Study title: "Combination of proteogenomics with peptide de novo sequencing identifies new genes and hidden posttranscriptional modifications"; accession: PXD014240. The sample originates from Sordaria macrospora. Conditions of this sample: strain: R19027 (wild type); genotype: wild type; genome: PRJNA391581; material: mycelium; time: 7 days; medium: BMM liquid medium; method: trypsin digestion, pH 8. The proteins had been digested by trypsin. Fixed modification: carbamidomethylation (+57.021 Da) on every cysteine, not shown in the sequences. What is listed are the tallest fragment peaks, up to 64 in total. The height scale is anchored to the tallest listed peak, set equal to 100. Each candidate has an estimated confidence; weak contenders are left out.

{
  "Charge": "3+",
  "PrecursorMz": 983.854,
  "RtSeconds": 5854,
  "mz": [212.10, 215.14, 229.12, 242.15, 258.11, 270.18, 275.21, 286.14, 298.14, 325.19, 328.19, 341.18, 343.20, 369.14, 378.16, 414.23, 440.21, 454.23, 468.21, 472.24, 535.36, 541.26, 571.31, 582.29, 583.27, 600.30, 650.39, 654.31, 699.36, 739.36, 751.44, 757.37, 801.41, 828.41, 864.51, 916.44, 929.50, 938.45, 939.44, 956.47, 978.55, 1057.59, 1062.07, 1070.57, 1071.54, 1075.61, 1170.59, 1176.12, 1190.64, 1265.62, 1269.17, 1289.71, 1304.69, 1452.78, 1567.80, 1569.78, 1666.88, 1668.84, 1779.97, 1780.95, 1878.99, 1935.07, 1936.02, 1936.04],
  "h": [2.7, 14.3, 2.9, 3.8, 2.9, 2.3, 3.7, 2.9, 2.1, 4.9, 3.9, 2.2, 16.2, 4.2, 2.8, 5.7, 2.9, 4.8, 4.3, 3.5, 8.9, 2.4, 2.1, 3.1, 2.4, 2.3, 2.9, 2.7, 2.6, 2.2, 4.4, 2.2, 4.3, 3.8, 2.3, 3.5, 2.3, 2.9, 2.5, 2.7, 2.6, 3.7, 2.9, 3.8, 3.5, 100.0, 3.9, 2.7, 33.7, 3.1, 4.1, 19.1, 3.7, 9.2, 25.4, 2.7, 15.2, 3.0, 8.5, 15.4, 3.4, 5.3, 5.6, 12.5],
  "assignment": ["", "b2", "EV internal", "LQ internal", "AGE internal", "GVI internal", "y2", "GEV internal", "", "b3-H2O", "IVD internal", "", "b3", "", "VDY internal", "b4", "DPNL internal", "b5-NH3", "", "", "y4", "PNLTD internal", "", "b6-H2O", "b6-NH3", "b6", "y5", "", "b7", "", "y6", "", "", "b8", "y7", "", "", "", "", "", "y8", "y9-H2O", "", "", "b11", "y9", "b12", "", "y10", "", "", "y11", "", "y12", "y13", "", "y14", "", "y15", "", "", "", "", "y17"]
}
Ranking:
  TLQAGEVESVGVIVDYVDPNLTDFIKK (secure, 99%)
Modifications: none
Molecular formula: C133H213N31O44
Matched intensity: 77%
Cleavages seen: 21 of 26
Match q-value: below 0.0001
Protein: Peptide hydrolase (SMACR_01126, A0A8S8ZU21)
Location: 285-311
Measured neutral mass: 2948.540 Da